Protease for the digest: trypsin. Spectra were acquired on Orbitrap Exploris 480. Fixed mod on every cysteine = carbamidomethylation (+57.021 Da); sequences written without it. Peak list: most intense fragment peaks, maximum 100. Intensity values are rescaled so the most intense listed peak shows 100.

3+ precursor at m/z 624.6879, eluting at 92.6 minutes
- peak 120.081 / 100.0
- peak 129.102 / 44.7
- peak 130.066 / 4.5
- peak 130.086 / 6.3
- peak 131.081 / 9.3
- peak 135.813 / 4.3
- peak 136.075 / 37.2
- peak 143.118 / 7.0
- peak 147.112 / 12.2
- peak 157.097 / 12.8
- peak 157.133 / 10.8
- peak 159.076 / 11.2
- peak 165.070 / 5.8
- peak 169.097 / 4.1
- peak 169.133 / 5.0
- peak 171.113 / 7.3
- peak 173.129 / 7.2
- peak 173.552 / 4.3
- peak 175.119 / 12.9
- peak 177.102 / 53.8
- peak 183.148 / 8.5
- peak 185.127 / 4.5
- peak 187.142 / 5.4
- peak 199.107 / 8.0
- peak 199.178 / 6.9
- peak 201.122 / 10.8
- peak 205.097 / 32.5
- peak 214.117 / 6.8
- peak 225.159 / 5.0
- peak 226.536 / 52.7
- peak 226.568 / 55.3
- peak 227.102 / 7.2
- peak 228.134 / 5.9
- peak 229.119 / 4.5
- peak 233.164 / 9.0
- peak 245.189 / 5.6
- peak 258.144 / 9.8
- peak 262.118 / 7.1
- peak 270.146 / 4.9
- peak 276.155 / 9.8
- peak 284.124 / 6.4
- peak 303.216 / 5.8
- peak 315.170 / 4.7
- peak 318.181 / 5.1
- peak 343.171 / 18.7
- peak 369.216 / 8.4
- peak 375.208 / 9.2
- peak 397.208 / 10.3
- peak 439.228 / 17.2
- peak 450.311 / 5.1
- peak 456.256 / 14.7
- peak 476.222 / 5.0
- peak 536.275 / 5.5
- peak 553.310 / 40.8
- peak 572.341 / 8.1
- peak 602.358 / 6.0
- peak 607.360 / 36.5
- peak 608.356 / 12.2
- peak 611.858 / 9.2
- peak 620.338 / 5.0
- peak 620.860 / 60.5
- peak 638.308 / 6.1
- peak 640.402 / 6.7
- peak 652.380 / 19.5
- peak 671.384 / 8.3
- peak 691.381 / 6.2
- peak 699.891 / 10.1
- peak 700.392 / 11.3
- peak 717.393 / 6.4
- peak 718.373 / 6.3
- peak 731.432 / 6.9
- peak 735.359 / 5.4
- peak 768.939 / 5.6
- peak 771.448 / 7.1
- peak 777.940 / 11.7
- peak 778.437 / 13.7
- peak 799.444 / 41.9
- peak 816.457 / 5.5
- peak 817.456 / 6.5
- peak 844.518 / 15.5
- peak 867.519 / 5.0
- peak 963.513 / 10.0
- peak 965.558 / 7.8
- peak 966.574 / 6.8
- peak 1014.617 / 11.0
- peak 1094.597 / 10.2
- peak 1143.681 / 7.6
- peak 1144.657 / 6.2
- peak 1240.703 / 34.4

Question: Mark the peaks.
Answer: y1 = 147.112 | y2 = 276.155 | y6 = 731.432 | y7 = 844.518 | y9 = 1014.617 | y10 = 1143.681 | y10^2+ = 572.341 | y11 = 1240.703 | y11^2+ = 620.860 | y12^2+ = 671.384 | y13^2+ = 699.891 | y15^2+ = 777.940 | b2 = 205.097 | b3 = 318.181 | b4 = 375.208 | y1-18 = 129.102 | y1-17 = 130.086 | y2-18 = 258.144 | y2-17^2+ = 130.066 | y11-18^2+ = 611.858 | y13-17^2+ = 691.381 | y15-18^2+ = 768.939 | b5-18 = 456.256 | a2 = 177.102 | internal-GVG = 214.117 | internal-PEG = 284.124 | internal-PEGI = 397.208 | imm. F = 120.081 | y13^2+ isotope = 700.392 | y15^2+ isotope = 778.437

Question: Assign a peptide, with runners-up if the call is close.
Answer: GFLGVGTPEGIIDKIVEK (0.99)

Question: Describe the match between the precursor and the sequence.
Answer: Taking 624.6874 as the calculated m/z, the error equals +0.8 ppm.

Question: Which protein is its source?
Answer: 3-oxoacid CoA-transferase, A subunit (Ferpe_0536, H9UAY1), residues 23 to 40.

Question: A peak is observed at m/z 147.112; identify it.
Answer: Identity of m/z 147.112: y1 - the last residue (K), charge 1+.

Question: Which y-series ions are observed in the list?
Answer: y1, y2, y6, y7, y9, y10, y11, y12, y13 and y15.